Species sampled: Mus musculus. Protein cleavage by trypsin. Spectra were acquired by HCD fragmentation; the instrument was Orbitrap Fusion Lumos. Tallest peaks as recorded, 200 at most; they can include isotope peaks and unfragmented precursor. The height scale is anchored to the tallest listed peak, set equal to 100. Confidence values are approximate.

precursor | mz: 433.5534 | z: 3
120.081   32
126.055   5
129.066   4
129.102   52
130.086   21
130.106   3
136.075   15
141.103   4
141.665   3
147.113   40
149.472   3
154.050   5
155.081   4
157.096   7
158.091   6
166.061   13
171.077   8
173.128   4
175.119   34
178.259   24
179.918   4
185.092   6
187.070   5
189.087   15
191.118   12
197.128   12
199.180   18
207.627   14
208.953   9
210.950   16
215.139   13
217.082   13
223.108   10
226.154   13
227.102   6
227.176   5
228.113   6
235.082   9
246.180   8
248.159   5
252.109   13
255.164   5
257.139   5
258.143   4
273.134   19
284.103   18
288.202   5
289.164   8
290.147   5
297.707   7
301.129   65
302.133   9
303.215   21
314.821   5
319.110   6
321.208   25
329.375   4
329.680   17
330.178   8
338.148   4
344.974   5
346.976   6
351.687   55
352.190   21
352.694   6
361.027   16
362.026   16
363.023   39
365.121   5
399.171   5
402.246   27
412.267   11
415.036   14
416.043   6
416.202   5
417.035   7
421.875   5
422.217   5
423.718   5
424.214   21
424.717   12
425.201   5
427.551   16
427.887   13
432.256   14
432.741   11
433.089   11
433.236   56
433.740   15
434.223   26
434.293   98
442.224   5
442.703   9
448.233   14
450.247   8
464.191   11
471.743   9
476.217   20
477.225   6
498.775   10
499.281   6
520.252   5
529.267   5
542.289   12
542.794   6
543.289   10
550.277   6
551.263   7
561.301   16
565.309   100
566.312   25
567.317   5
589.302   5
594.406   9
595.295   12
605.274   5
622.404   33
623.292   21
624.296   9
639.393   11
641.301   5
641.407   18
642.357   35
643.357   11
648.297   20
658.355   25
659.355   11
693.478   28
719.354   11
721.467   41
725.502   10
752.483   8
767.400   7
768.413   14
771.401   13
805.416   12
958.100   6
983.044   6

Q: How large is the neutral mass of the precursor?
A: Computed: 1297.638 Da. Method: (m/z − 1.00728) × 3.

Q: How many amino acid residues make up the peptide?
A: Peptide length = 10 residues.

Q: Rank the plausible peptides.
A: ELNHFPEEKR
Estimated confidence: 99%

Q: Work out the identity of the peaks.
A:
120.08: imm F
158.09: y1-NH3
175.12: y1
207.63: y3-H2O(2+)
215.14: a2
303.22: y2
329.68: y5(2+)
425.20: b7-H2O(2+)
427.55: precursor-H2O(3+)
427.89: precursor-H2O(3+) iso1
471.74: y7(2+)
520.25: y8-NH3(2+)
543.29: y4-H2O
561.30: y4
623.29: b5-H2O
624.30: b5-H2O iso1
641.30: b5
658.36: y5
659.36: y5 iso1
805.42: y6
Probably co-isolated: YHYLGGR (2+), giving y3 289.16, b2 301.13, y4 402.25, b3 464.19, y5 565.31